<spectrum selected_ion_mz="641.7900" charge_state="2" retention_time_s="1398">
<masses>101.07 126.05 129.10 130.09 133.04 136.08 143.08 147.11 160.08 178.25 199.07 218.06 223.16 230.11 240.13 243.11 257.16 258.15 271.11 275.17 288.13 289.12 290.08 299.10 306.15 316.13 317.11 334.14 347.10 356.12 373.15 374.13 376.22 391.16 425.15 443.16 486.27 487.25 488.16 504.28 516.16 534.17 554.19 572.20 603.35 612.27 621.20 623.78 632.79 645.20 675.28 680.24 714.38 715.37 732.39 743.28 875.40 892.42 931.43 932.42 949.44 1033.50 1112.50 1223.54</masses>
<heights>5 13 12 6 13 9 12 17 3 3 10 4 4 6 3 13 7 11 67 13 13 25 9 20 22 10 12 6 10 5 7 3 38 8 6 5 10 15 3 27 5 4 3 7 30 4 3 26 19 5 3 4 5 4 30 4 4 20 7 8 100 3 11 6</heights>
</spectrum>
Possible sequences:
* (+42.01)-QYGC(+57.02)EVQTQK - more likely than not, 75%
* something unlisted - less likely, 25%
Precursor neutral mass: 1281.565 Da
Annotation:
y8 949.44
y3 376.22
y5 603.35
y6 732.39
y4 504.28
a2 306.15
y7 892.42
precursor-H2O^2 632.79
y1 147.11
y4-NH3 487.25
immonium C(cam) 133.04
y2 275.17
a1 143.08
b2-NH3 317.11
y1-H2O 129.10
y2-NH3 258.15
y9 1112.50
b2-H2O 316.13
internal-GC(+57.02)E 347.10
y4-H2O 486.27
internal-C(+57.02)E 290.08
immonium Y 136.08
y8-NH3 932.42
b3 391.16
b3-H2O 373.15
y2-H2O 257.16
y8-H2O 931.43
y1-NH3 130.09
internal-QT 230.11
b2 334.14
y6-H2O 714.38
immonium Q 101.07
y6-NH3 715.37
y7-NH3 875.40
internal-GC(+57.02) 218.06
b5 680.24
b4-NH3 534.17
b3-NH3 374.13

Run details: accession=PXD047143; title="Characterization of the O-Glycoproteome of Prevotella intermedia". The sample material stems from Prevotella intermedia ATCC 25611 = DSM 20706. Experimental condition: strain: ATCC 25611. Enzyme used for proteolysis: trypsin. The instrument in this experiment was Orbitrap Fusion Lumos.